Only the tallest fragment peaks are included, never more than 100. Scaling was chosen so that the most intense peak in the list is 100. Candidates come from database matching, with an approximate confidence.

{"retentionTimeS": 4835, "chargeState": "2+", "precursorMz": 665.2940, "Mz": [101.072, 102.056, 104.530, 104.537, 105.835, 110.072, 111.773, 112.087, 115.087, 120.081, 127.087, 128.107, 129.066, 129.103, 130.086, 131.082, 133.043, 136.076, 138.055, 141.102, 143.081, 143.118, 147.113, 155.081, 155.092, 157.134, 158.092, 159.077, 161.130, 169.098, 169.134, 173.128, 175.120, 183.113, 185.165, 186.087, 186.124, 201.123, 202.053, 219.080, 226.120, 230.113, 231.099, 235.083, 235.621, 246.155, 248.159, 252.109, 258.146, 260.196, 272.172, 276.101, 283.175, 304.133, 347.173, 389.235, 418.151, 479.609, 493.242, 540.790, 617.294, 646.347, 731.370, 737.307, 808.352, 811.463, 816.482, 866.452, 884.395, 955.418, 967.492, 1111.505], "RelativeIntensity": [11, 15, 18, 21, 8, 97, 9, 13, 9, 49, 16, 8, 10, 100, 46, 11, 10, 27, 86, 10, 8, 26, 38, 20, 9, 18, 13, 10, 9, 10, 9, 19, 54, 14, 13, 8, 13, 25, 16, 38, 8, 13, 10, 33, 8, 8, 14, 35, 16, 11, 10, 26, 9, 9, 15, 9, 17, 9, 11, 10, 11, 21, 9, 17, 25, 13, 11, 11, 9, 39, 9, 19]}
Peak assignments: 102.06 imm E; 120.08 imm F; 129.10 y1-H2O; 130.09 y1-NH3; 147.11 y1; 155.08 b2-CH4SO; 219.08 b2; 248.16 y2; 276.10 b3; 304.13 M[Oxidation]GV internal; 493.24 y4; 737.31 y6; 808.35 y7; 955.42 y8; 1111.51 y10
Assignment: AM[Oxidation]GVFAEDC[Propionamide]ATK
How sure: 75%
Other candidates: something else (prob. 25%)

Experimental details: The sample material stems from Bordetella bronchiseptica. Protease: trypsin. Instrument: Q Exactive.